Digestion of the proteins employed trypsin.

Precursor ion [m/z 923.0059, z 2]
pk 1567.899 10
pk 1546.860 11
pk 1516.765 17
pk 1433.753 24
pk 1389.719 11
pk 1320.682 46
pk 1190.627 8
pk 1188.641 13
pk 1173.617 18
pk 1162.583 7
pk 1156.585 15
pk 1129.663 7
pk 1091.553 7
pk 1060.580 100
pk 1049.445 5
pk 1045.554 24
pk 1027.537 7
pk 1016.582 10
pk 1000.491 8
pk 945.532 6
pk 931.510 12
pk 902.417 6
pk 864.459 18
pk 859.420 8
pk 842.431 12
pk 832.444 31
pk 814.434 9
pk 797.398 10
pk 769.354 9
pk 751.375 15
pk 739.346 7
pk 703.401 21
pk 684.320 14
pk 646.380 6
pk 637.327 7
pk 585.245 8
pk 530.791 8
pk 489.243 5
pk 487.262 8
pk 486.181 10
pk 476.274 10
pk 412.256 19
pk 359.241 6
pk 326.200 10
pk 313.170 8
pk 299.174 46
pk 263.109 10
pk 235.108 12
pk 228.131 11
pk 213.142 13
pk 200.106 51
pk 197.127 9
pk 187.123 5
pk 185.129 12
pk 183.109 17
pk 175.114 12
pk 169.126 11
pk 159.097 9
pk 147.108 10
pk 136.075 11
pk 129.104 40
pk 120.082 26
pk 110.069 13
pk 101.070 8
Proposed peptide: AQVLLFQNVEGGIDLTK (0.99)
Modified residues: none | Calculated mass: 1844.0044 Da | Residues the ladder does not order: A1-Q2, G12-I13, D14-K17
Marked peaks:
- 101.07: imm(Q)
- 120.08: imm(F)
- 129.10: y1-H2O
- 200.11: b2
- 299.17: b3
- 412.26: b4
- 476.27: y4
- 646.38: y6
- 703.40: y7
- 814.43: y8-H2O
- 832.44: y8
- 931.51: y9
- 1027.54: y10-H2O
- 1045.55: y10
- 1156.59: y11-NH3
- 1173.62: y11
- 1320.68: y12
- 1433.75: y13
- 1546.86: y14